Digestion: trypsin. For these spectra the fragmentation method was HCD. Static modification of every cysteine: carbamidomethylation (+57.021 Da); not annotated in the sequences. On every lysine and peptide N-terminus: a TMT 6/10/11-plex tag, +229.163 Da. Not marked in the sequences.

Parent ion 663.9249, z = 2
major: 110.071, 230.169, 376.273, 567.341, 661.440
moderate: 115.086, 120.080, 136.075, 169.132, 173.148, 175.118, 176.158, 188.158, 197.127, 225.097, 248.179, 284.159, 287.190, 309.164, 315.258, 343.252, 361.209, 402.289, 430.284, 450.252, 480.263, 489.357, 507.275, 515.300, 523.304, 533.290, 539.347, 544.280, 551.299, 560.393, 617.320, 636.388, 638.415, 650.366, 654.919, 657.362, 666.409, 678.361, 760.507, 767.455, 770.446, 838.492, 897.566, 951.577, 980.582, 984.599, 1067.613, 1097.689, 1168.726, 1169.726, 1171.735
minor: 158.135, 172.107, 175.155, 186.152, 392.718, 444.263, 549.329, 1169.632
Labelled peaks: 376.273 y1, 489.357 y2, 560.393 y3, 661.440 y4, 760.507 y5, 897.566 y6, 984.599 y7, 343.252 b1, 430.284 b2, 567.341 b3, 666.409 b4, 767.455 b5, 838.492 b6, 951.577 b7, 549.329 b3-H2O, 315.258 a1, 402.289 a2, 539.347 a3, 638.415 a4, 654.919 precursor-H2O²⁺, 225.097 internal SH, 110.071 immonium H, 230.169 cleaved tag
First choice: LSHVTALK
Match confidence: near certain
Other candidates: n/a
Elemental formula: C55[13C]8H109N13[15N]2O15; Theoretical neutral mass: 1325.8437 Da; Bond coverage: 7 of 7; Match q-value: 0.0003; Measured neutral mass: 1325.835 Da; Residues whose order the peaks leave open: none